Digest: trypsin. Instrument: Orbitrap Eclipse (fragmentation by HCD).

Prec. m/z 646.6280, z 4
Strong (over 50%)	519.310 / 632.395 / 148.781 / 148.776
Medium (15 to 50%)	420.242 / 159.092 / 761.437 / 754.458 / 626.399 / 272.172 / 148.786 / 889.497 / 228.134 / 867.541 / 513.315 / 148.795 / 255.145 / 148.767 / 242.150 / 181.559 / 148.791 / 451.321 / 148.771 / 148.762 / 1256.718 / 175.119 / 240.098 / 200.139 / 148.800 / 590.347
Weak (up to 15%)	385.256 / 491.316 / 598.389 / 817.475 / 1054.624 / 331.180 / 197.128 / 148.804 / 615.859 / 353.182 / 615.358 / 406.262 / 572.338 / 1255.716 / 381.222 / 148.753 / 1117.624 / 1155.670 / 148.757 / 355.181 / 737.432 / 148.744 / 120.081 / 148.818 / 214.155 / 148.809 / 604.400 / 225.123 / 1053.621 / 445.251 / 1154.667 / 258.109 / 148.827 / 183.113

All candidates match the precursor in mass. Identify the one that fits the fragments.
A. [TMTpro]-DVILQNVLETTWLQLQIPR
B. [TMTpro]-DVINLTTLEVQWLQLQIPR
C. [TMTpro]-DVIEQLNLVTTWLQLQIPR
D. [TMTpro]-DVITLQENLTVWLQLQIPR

Which one? C, [TMTpro]-DVIEQLNLVTTWLQLQIPR. b and y ions matched to peaks: 13 for A, 11 for B, 15 for C and 11 for D.

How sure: 0.99
Marked peaks: 519.310 is b2; 632.395 is b3; 420.242 is b1; 159.092 is immonium W; 761.437 is b4; 754.458 is y6; 626.399 is y5; 272.172 is y2; 889.497 is b5; 228.134 is int(LN); 867.541 is y7; 513.315 is y4; 255.145 is y2-NH3; 242.150 is int(QL); 1256.718 is y10 M+1; 175.119 is y1; 240.098 is int(EQ-H2O); 200.139 is int(LN-CO); 385.256 is y3; 491.316 is a2; 1255.716 is y10; 1155.670 is y9 M+1; 737.432 is y6-NH3; 214.155 is int(QL-CO); 604.400 is a3; 1053.621 is y8; 1154.667 is y9; 258.109 is int(EQ)